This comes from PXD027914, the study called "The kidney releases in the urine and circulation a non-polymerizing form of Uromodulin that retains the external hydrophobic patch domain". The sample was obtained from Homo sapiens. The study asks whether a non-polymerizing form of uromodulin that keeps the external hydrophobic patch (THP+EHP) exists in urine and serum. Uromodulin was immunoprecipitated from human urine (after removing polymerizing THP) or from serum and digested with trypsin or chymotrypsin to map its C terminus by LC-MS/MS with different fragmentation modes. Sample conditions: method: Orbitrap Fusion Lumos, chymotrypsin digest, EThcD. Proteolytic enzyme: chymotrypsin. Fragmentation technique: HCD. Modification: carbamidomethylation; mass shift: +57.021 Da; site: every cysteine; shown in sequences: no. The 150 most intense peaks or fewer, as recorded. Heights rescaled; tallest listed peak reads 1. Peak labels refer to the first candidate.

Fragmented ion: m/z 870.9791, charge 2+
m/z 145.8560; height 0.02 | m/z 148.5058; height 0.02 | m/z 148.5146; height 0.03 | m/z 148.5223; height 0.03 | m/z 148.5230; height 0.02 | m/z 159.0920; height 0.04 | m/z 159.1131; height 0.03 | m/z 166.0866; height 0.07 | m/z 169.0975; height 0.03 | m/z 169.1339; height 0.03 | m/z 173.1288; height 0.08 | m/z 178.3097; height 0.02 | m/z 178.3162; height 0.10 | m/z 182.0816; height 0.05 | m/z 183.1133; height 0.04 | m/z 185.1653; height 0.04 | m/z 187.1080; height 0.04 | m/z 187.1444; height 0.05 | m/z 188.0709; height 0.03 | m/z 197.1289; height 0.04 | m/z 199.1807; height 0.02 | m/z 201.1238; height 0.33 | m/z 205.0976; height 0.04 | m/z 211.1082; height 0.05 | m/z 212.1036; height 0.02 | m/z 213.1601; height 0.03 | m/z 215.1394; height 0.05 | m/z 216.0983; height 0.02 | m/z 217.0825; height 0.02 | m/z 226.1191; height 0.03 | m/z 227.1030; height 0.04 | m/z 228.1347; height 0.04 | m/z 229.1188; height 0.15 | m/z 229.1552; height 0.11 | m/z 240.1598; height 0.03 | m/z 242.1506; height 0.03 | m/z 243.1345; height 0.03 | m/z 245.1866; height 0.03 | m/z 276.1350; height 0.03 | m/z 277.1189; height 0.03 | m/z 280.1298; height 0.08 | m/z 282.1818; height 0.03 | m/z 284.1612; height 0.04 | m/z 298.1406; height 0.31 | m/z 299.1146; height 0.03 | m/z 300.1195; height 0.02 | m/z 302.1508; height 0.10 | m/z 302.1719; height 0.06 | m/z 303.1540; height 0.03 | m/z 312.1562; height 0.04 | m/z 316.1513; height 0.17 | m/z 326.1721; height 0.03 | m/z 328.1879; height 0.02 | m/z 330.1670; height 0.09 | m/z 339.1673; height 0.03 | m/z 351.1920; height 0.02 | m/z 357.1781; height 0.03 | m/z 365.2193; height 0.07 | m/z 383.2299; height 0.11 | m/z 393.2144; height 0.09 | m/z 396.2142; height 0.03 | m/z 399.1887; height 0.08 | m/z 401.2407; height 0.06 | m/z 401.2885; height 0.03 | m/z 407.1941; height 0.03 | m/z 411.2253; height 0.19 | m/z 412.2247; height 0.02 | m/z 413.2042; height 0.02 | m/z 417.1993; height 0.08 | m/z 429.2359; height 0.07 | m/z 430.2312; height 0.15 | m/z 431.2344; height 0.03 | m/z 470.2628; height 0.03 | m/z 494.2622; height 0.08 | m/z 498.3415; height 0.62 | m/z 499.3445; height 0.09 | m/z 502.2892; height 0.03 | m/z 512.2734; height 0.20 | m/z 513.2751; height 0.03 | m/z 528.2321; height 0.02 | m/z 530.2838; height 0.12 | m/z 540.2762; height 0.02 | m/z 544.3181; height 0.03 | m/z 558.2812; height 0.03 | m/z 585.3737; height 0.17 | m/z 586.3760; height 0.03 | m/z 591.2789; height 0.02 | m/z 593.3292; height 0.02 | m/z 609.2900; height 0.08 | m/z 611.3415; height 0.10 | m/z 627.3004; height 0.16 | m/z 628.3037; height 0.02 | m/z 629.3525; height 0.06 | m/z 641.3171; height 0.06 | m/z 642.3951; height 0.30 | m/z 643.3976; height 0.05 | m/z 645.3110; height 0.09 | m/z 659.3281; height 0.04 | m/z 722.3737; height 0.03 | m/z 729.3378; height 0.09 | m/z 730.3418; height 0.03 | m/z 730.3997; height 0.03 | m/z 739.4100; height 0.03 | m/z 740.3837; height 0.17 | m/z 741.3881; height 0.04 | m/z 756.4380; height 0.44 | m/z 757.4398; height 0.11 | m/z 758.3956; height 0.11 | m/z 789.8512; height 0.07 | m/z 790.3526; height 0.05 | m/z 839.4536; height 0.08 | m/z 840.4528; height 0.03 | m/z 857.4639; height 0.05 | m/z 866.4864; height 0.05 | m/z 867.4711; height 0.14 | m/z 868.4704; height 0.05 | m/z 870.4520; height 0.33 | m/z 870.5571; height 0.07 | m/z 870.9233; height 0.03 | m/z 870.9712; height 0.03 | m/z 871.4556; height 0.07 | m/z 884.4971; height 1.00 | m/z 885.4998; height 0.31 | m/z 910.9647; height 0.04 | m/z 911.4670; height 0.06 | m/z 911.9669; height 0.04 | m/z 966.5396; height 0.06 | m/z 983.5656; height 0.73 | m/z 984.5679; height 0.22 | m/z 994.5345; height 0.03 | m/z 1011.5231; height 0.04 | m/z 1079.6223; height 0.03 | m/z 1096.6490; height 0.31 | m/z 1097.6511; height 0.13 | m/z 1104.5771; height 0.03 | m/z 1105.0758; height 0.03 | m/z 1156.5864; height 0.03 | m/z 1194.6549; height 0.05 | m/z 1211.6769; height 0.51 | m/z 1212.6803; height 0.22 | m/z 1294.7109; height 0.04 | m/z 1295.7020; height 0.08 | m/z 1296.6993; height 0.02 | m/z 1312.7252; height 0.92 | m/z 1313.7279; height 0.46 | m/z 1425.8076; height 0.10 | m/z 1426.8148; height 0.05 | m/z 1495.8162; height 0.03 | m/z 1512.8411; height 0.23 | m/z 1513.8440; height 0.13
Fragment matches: 884.50 y8, 1312.73 y12, 983.57 y9, 498.34 y4, 1211.68 y11, 1313.73 y12 iso1, 756.44 y7, 201.12 a2, 885.50 y8 iso1, 1096.65 y10, 298.14 b3-H2O, 642.40 y6, 1512.84 y14, 984.57 y9 iso1, 1212.68 y11 iso1, 512.27 b5-H2O, 411.23 b4-H2O, 740.38 b7-H2O, 316.15 b3, 585.37 y5, 627.30 b6-H2O, 229.12 b2, 867.47 y8-NH3, 1513.84 y14 iso1, 1097.65 y10 iso1, 530.28 b5, 757.44 y7 iso1, 758.40 b7, 1425.81 y13, 499.34 y4 iso1, 330.17 internal ITD, 645.31 b6, 417.20 internal SITD, 1295.70 y12-NH3, 839.45 b8-H2O, 429.24 b4, 966.54 y9-NH3, 302.17 internal SIT, 401.24 a4, 1426.81 y13 iso1, 211.11 b2-H2O, 1194.65 y11-NH3, 643.40 y6 iso1, 215.14 internal IT, 866.49 y8-H2O, 187.14 internal IT-CO, 857.46 b8, 868.47 y8-NH3 iso1, 284.16 internal SIT-H2O, 741.39 b7-H2O iso1, 1294.71 y12-H2O, 197.13 internal IT-H2O, 228.13 internal VQ, 312.16 internal ITD-H2O, 187.11 internal VS, 185.17 internal LV-CO, 401.29 y3, 739.41 y7-NH3, 1079.62 y10-NH3, 586.38 y5 iso1, 502.29 a5, 245.19 y2, 513.28 b5-H2O iso1, 730.40 a7, 1495.82 y14-NH3, 213.16 internal LV, 169.10 internal VS-H2O, 159.11 internal VS-CO, 840.45 b8-H2O iso1, 1156.59 b11, 628.30 b6-H2O iso1, 217.08 internal TD, 1296.70 y12-NH3 iso1, 328.19 internal DLV, 412.22 b4-H2O iso1
Interpretation: EVSITDLVQNGSPRLL - 99%
PTMs: none
Chemical formula: C75H129N21O26
Precursor error: +1.1 ppm
Explained intensity: 75%
Cleavages seen: 13 of 15
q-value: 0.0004
From protein: Protocadherin-1 (PCDH1, Q08174)
Protein positions: 137-152
Taxon: Homo sapiens
Measured neutral mass: 1739.944 Da
Order not shown by the fragments: E1-V2